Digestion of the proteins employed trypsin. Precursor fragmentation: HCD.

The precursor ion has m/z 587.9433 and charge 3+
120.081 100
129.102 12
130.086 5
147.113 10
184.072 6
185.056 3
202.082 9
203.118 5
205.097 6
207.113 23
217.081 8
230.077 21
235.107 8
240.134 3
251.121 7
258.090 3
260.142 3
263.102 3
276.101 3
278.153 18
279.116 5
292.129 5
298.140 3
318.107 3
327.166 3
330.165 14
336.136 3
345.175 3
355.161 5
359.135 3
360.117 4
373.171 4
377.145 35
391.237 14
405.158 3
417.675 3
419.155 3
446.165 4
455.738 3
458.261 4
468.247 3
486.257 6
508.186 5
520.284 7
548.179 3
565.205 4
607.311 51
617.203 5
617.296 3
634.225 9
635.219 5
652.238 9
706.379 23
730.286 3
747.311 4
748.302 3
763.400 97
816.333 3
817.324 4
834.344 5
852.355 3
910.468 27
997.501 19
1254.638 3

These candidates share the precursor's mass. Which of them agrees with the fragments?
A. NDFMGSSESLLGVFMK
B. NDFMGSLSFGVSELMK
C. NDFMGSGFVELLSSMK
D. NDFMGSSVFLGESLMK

B.

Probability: 99%
Fragment assignments: immonium F (120.081), y1-H2O+ (129.102), y1-NH3+ (130.086), y1+ (147.113), a2+ (202.082), FG internal (205.097), SF-CO internal (207.113), SE internal (217.081), b2+ (230.077), SF internal (235.107), FM-CO internal (251.121), MGS-H2O internal (258.090), y2-H2O+ (260.142), DF internal (263.102), MGS internal (276.101), y2+ (278.153), FM internal (279.116), SFG internal (292.129), SEL internal (330.165), FMG internal (336.136), GSLS internal (345.175), b3-H2O+ (359.135), b3-NH3+ (360.117), GVSE internal (373.171), b3+ (377.145), y3+ (391.237), y8++ (455.738), b4+ (508.186), y4+ (520.284), b5-NH3+ (548.179), b5+ (565.205), y5+ (607.311), b6-H2O+ (634.225), b6-NH3+ (635.219), b6+ (652.238), y6+ (706.379), b7-H2O+ (747.311), b7-NH3+ (748.302), y7+ (763.400), b8-H2O+ (834.344), b8+ (852.355), y8+ (910.468), y9+ (997.501), y12+ (1254.638)